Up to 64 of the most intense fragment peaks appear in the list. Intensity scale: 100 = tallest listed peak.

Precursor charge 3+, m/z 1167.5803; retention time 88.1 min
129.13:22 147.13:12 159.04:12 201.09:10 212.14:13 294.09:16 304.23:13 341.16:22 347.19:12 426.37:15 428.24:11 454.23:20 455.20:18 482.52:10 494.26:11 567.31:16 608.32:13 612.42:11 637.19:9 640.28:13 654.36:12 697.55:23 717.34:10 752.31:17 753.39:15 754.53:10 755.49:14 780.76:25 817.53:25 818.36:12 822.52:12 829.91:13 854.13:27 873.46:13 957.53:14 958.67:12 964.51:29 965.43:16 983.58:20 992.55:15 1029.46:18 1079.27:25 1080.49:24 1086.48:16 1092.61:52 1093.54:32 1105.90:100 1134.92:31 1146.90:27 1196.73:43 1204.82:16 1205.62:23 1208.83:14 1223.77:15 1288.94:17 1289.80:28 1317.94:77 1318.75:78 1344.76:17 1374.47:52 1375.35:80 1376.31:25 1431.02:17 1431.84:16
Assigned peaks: 717.34 = y5+, 817.53 = y13++, 1079.27 = y18++, 1317.94 = y22++, 1374.47 = y23++ +L, 1431.02 = y24++ +I, 640.28 = b6+, 1092.61 = b10-NH3+, 159.04 = imm W, 1093.54 = b10-NH3+ iso1
Peptide: VSPNELILGWYATGHDITEHSVLIHEYYSR at M+1
Chance of being right: 0.30
Observed mass: 3499.719 Da (M+1 peak)

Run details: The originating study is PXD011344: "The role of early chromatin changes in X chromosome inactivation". The biological source of the sample is Mus musculus. Nuclear extracts, anti-FLAG M2 magnetic bead IP, on-bead trypsin/LysC digestion, C18 StageTip desalting; nano-LC on 50 cm C18 column, 100 min gradient, Orbitrap Fusion with HCD fragmentation and ion trap MS2; label-free quantification. Proteolysis: trypsin. Peptides were fragmented with HCD and the spectra were recorded on Orbitrap Fusion. The fragment scans are low resolution (about ±0.5 m/z).